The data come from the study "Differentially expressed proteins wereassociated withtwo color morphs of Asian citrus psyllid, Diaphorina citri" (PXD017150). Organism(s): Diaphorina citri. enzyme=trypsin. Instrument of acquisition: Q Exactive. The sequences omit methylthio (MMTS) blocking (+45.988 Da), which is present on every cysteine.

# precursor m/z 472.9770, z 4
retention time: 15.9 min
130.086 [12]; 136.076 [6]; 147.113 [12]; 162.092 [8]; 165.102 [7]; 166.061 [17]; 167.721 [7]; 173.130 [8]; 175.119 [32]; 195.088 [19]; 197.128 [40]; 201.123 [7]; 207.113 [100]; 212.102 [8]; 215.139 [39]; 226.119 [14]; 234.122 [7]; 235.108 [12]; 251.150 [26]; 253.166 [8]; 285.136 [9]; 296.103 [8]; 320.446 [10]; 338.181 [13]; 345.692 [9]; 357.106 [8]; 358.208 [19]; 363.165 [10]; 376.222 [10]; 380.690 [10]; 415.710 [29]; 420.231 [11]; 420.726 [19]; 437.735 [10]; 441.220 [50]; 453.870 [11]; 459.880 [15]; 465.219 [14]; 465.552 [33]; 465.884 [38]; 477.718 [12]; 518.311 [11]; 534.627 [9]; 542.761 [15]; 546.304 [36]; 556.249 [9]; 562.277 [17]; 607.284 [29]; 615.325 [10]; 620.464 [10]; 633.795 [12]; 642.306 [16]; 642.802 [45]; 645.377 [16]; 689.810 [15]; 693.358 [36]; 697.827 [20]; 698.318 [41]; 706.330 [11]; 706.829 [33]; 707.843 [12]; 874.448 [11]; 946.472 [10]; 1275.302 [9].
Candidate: ELSFQAEEDRKN[Deamidated]HER (98%)
Formula: C78H121N25O30; Mass error: +4.1 ppm; Share of listed intensity explained: 30%; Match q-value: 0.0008; Taxon: Diaphorina citri; Measured neutral mass: 1887.879 Da; Order not fixed by the main ion series: E1-F4, E8-D9, R10-K11, H13-E14
Fragment annotation: 175.119 y1 +R, 441.220 y3 +HE, 556.249 y4 +N[Deamidated], 420.726 y6^2 +RK, 542.761 y8^2 +ED, 607.284 y9^2 +E, 642.802 y10^2 +A, 706.829 y11^2 +Q, 633.795 y10-H2O^2, 697.827 y11-H2O^2, 698.318 y11-NH3^2, 215.139 a2, 363.165 int(SFQ)